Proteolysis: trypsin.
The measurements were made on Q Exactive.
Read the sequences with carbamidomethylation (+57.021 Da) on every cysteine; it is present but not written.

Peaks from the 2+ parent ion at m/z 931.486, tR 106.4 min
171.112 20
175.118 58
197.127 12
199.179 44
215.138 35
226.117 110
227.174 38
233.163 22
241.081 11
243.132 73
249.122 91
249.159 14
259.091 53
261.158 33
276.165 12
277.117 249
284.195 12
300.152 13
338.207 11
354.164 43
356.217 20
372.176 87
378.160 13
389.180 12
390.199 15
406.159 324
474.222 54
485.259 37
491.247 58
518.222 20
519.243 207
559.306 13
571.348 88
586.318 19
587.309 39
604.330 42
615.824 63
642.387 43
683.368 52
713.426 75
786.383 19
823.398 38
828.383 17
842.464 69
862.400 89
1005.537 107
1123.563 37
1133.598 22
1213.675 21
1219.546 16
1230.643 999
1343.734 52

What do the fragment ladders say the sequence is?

The precursor ion at m/z 931.486 carries charge 2+, so its neutral mass is 1860.957 Da.

y ions: C-terminus first, starting mass water plus a proton (19.018):
y1 175.118: +156.100 = R
y2 276.165: +101.047 = T
y ion 571.348: +295.183 = an unassigned stretch
y ion 642.387: +71.039 = A
y ion 713.426: +71.039 = A
y ion 842.464: +129.038 = E
y ion 1005.537: +163.073 = Y
y ion 1133.598: +128.061 = Q
y ion 1230.643: +97.045 = P
y ion 1343.734: +113.091 = L/I
Last y ion to whole peptide (MH+): 518.23 = an unassigned stretch

Take a proton (1.007) as the start and read the b series from the N-terminus:
b2 277.117: +276.110 = a gap that may be E + F (this step gives no order)
b3 406.159: +129.042 = E
b4 519.243: +113.084 = L/I

Result: <gap 276.110>ELLPQYEAA<gap 295.183>TR, incomplete where a mass is shown. L = Leu or Ile.

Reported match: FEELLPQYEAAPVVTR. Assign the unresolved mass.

276.110 Da is FE, whose residues add up to 276.111.
295.183 Da is PVV, whose residues add up to 295.190.
The whole peptide comes to 1860.962 Da, against 1860.957 measured.

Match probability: 0.99
Annotation: 175.118 y1+; 197.127 internal-PV; 199.179 internal-LL-CO; 215.138 internal-EL-CO; 226.117 internal-PQ; 227.174 internal-LL; 241.081 internal-EE-H2O; 243.132 internal-EL; 249.122 a2+; 259.091 internal-EE; 276.165 y2+; 277.117 b2+; 338.207 internal-ELL-H2O; 354.164 internal-EEL-H2O; 356.217 internal-ELL; 372.176 internal-EEL; 378.160 a3+; 389.180 internal-PQY; 406.159 b3+; 485.259 internal-EELL; 491.247 a4+; 518.222 internal-PQYE; 519.243 b4+; 571.348 y5+; 615.824 y11++; 642.387 y6+; 713.426 y7+; 842.464 y8+; 1005.537 y9+; 1133.598 y10+; 1230.643 y11+; 1343.734 y12+